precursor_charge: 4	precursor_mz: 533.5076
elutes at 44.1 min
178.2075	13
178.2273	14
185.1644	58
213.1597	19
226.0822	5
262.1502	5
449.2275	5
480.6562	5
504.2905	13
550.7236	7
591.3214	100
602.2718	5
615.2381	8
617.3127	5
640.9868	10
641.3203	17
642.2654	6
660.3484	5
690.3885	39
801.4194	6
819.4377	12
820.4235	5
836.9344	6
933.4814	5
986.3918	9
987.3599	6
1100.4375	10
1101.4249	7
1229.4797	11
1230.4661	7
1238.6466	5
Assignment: VILEEHSTC[+57.0215]ENEVSK[+114.0429]SR [fairly high]
Calculated monoisotopic mass: 2130.0011 Da
Share of listed intensity explained: 60%
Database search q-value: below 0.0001
Measured neutral mass: 2130.001 Da
Order taken from the database: V1-I2, L3-E10, S16-R17
Explained peaks:
m/z 185.16: a2+
m/z 213.16: b2+
m/z 262.15: y2+
m/z 504.29: y3+
m/z 591.32: y4+
m/z 690.39: y5+
m/z 801.42: y6-H2O+
m/z 819.44: y6+
m/z 933.48: y7+

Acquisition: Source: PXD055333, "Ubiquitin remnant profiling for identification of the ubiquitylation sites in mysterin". Sampled organism(s): Homo sapiens. Conditions of this sample: strain: HEK293T; material: cells; extract: K-ε-GG ubiquitin remnant peptide enrichment. Proteins were cut into peptides with trypsin. Acquisition details: instrument Orbitrap Fusion Lumos, fragmentation HCD.